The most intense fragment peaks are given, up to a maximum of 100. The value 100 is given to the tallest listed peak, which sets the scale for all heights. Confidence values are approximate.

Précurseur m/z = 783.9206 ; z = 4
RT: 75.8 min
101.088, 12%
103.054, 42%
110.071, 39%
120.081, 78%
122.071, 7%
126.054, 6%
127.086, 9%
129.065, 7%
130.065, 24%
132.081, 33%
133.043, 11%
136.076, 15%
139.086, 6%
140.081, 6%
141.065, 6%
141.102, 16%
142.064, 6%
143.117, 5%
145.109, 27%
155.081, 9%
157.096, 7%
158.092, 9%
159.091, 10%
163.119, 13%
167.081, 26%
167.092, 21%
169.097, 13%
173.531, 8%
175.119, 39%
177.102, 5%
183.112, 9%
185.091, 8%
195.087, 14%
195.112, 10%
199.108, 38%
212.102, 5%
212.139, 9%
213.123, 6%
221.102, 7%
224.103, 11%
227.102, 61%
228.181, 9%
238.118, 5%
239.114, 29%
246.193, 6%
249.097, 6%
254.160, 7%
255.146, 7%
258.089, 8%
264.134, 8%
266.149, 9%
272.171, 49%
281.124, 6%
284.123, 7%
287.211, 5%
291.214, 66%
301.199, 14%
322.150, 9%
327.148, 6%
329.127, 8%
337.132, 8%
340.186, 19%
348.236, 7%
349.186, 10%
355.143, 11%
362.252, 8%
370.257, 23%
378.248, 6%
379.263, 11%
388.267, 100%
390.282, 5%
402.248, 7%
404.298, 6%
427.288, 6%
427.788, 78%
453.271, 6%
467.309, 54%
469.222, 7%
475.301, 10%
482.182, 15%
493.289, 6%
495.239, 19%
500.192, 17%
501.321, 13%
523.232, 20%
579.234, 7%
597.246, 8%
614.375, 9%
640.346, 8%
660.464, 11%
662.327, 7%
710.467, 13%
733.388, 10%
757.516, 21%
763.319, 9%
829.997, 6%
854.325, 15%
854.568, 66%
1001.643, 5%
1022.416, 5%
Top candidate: THTC(+57.02)PPC(+57.02)PAPELLGGPSVFLFPPK(+144.10)PK(+144.10) (0.90)
Elemental formula: C140[13C]6H226N34[15N]2O36S2
Mass error: -0.3 ppm
Residues whose order the peaks leave open: T1-H2, T3-C4, P6-C7, P8-A9, P10-L13, G14-L20
Ion assignments:
mz,ion
388.267,y(2)
427.788,y(5)^2
120.081,imm F
854.568,y(5)
291.214,y(1)
467.309,internal PPK(+144.10)
110.071,imm H
239.114,b(2)
145.109,whole tag
370.257,y(2)-H2O
757.516,y(4)
523.232,internal PPC(+57.02)PA
340.186,internal PEL
500.192,b(4)
854.325,b(7)
482.182,b(4)-H2O
501.321,y(6)^2
133.043,imm C(cam)
355.143,internal C(+57.02)PP
379.263,y(4)^2
660.464,y(3)
266.149,internal PAP
614.375,internal FPPK(+144.10)
322.150,b(3)-H2O
597.246,b(5)
329.127,internal C(+57.02)PA
579.234,b(5)-H2O
221.102,b(2)-H2O
453.271,internal PELL
829.997,y(13)^2
1001.643,y(6)
212.102,internal GGP
1022.416,b(9)

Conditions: Sample: Homo sapiens. Recorded for this sample: material: brain vessel tissue; groups in itraq mix: control and three intracranial aneurysm subgroups (pooled). Proteolytic enzyme: trypsin. Instrument and fragmentation method: LTQ Orbitrap, HCD.